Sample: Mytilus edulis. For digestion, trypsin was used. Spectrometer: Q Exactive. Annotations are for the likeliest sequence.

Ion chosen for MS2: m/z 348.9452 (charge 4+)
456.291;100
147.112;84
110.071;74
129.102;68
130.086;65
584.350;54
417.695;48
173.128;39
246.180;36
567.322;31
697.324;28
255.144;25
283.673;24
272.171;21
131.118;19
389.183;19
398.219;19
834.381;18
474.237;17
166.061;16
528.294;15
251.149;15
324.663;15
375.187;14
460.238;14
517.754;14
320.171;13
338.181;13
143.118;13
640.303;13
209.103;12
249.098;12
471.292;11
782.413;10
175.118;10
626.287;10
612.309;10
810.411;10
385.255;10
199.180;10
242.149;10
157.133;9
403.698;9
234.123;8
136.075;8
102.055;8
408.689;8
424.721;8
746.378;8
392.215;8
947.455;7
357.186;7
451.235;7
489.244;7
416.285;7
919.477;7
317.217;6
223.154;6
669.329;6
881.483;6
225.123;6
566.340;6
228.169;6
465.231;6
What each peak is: {"y1": 147.112, "y2": 246.180, "y4": 416.285, "y10^2+": 528.294, "y11^3+": 398.219, "b3": 338.181, "b8^2+": 424.721, "b9^2+": 489.244, "b10^2+": 517.754, "y1-H2O": 129.102, "y1-NH3": 130.086, "y2-H2O": 228.169, "b3-H2O": 320.171, "a2": 173.128, "AER internal": 357.186, "imm E": 102.055, "imm H": 110.071}
Peptide: SIHAERPGEGIVK
Estimated probability: 99%
Modified residues: none
Error: -0.3 ppm
Protein: UspA domain-containing protein (MEDL_14608, A0A8S3QYF4)
Protein positions: 102-114
Protein's organism: Mytilus edulis
Observed mass: 1391.752 Da
Order not shown by the fragments: S1-I2, A4-G8